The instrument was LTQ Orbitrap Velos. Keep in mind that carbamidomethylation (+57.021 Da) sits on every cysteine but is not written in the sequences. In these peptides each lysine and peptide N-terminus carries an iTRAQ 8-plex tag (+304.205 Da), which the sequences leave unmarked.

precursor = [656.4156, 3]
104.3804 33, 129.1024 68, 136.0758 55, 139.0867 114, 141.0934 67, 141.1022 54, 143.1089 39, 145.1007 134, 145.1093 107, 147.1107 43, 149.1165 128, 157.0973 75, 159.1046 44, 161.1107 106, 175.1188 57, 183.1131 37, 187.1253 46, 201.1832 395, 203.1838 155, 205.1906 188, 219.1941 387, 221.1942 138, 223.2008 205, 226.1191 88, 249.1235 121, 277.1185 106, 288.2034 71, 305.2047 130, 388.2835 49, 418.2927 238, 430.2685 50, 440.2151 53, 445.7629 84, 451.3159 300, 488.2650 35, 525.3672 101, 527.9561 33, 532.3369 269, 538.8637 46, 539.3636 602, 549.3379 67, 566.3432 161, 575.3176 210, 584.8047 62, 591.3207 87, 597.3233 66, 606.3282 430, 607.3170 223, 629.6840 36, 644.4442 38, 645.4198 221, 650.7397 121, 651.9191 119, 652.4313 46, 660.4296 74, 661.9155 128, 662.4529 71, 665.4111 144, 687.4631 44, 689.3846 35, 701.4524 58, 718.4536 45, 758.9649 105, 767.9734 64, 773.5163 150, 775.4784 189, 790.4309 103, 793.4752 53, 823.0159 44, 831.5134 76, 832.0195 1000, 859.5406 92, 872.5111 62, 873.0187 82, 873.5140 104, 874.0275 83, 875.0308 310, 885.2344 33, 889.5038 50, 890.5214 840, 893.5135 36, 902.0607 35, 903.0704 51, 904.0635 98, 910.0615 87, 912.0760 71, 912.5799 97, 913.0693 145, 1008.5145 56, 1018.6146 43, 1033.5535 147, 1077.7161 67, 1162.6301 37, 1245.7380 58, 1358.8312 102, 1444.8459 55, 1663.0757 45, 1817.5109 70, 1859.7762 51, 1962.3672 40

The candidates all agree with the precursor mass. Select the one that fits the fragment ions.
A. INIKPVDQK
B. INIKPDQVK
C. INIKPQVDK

Choice C, INIKPQVDK.

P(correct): 99%
Annotation: 418.2927: b1; 440.2151: int PQVD; 445.7629: y5^2; 451.3159: y1; 532.3369: b2; 539.3636: b4^2; 566.3432: y2; 645.4198: b3; 650.7397: parent-NH3^3; 651.9191: b6^2; 652.4313: b6^2 isotope; 660.4296: int NIK; 661.9155: y6^2; 665.4111: y3; 701.4524: b7^2; 718.4536: y7^2; 758.9649: b8^2; 775.4784: y8^2; 793.4752: y4; 872.5111: y5-H2O; 890.5214: y5; 1077.7161: b4